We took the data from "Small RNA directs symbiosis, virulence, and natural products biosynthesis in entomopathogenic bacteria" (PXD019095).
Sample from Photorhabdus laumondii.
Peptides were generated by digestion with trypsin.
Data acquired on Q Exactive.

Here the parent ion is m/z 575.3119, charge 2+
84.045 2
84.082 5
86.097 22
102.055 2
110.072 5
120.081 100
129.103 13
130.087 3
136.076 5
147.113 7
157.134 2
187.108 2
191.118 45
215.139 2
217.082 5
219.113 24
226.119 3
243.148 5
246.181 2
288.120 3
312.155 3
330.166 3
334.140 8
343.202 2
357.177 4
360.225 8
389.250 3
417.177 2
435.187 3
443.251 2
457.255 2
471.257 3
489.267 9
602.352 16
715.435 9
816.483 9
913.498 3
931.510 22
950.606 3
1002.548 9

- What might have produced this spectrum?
  FADTLLENVK (very strong, 99%)

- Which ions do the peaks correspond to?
  84.045 E-H2O immonium | 84.082 K-NH3 immonium | 86.097 L/I immonium | 102.055 E immonium | 120.081 F immonium | 129.103 y1-H2O | 130.087 y1-NH3 | 147.113 y1 | 191.118 a2 | 215.139 int TL | 217.082 int DT | 219.113 b2 | 246.181 y2 | 288.120 int ADT | 312.155 int DTL-H2O | 330.166 int DTL | 334.140 b3 | 343.202 y3-NH3 | 357.177 int LEN | 360.225 y3 | 417.177 b4-H2O | 435.187 b4 | 443.251 int DTLL | 457.255 y8-H2O 2+ | 471.257 y4-H2O | 489.267 y4 | 602.352 y5 | 715.435 y6 | 816.483 y7 | 913.498 y8-H2O | 931.510 y8 | 1002.548 y9

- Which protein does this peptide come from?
  Toxic anion resistance protein (GPY51_24100, A0A6L9JY63), residues 58 to 67.

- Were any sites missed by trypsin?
  Missed sites: 0.

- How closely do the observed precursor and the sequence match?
  By calculation the m/z is 575.3111, which means an error of +1.3 ppm.

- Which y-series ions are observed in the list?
  y1, y2, y3, y4, y5, y6, y7, y8 and y9.